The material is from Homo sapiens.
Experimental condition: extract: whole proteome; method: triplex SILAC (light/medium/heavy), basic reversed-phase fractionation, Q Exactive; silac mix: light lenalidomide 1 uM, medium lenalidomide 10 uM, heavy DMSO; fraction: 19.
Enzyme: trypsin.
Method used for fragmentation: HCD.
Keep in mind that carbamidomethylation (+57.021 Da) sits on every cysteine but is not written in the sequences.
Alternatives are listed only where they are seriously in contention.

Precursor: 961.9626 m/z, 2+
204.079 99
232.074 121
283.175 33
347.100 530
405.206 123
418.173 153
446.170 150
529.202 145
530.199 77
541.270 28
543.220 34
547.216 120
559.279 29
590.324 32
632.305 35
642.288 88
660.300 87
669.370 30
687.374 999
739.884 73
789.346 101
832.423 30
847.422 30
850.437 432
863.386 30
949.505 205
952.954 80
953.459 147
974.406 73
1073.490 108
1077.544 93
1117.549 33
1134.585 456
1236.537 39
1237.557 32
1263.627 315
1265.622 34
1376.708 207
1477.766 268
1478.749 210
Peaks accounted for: 405.206: y5; 590.324: y7; 687.374: y8; 850.437: y9; 949.505: y10; 1134.585: y12; 1263.627: y13; 1376.708: y14; 1477.766: y15; 232.074: b2; 347.100: b3; 446.170: b4; 547.216: b5; 660.300: b6; 789.346: b7; 1073.490: b10; 1236.537: b11; 669.370: y8-H2O; 832.423: y9-H2O; 1117.549: y12-NH3; 559.279: y12-NH3++; 529.202: b5-H2O; 642.288: b6-H2O; 204.079: a2; 418.173: a4; 632.305: a6; 952.954: p-H2O++; 953.459: p-NH3++; 283.175: internal PGK
Match: CADVTLEGQVYPGKGGGSK [0.99]
Molecular formula: C81H131N23O29S
Mass error: -5.1 ppm
Organism: Homo sapiens
Neutral mass: 1921.911 Da
Order not fixed by the main ion series: C1-A2, G8-Q9, G13-K14, G15-K19